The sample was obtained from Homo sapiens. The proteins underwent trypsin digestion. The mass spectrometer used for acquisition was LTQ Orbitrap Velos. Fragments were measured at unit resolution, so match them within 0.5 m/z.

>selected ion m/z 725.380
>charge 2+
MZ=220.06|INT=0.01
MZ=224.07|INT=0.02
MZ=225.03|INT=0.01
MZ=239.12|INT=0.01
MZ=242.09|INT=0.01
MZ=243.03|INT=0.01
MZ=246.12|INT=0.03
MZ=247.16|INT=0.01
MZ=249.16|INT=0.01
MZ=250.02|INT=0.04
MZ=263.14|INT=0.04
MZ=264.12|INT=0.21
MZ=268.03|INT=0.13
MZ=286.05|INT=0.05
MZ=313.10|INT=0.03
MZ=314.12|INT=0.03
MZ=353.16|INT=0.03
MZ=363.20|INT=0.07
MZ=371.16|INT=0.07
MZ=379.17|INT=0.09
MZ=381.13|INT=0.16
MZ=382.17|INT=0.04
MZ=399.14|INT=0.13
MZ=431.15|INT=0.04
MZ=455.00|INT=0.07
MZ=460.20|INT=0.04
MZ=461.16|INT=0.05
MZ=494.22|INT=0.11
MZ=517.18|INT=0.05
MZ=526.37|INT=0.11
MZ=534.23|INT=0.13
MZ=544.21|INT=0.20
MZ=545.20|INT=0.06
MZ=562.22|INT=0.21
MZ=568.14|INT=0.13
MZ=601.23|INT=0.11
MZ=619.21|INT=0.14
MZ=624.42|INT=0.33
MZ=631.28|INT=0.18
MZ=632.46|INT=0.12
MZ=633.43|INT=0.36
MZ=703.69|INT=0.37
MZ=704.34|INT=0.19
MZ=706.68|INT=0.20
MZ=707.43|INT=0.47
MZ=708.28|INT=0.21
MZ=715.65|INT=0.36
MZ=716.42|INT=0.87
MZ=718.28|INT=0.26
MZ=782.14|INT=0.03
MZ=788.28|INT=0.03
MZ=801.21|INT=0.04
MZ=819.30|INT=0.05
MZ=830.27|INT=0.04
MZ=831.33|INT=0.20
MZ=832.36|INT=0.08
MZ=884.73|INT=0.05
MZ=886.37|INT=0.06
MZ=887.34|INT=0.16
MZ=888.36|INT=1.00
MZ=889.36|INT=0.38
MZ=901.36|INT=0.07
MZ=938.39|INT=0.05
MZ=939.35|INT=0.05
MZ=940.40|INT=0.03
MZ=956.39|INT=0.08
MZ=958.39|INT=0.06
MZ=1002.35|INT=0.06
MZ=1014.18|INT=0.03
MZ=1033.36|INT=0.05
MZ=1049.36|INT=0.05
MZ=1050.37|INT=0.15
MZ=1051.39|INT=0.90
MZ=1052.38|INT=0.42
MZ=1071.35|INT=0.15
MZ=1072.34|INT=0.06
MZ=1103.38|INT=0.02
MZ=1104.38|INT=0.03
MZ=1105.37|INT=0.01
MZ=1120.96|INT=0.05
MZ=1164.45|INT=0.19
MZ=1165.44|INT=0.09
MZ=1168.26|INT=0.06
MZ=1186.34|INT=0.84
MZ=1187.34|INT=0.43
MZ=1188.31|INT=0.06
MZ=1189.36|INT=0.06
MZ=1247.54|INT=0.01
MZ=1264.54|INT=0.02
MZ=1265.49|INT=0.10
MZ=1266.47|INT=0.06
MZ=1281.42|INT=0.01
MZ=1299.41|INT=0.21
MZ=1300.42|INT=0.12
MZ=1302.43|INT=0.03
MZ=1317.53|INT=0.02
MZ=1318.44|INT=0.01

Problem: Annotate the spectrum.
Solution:
888.36  y8
1051.39  y9
716.42  prec-H2O++
1186.34  b11
1187.34  b11 13C
1052.38  y9 13C
889.36  y8 13C
633.43  y11++
624.42  y11-H2O++
718.28  y6
1299.41  b12
264.12  y2
562.22  b5
831.33  y7
544.21  b5-H2O
1164.45  y10
704.34  a7
631.28  y5
381.13  b4-H2O
1071.35  b10
619.21  b6
268.03  b3-H2O
534.23  a5
399.14  b4
1300.42  b12 13C
601.23  b6-H2O
494.22  y4
526.37  y9++
1265.49  y11
1165.44  y10 13C
379.17  y3
832.36  y7 13C
956.39  b9
371.16  a4
1072.34  b10 13C
1266.47  y11 13C
819.30  b8
938.39  b9-H2O
286.05  b3
1033.36  y9-H2O
382.17  b4-H2O 13C
246.12  y2-H2O
1247.54  y11-H2O

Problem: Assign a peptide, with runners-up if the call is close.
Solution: {"SPTLYGISHDDLK[Label:2H(4)]": "99%"}

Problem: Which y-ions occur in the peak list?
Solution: y2, y3, y4, y5, y6, y7, y8, y9, y10 and y11.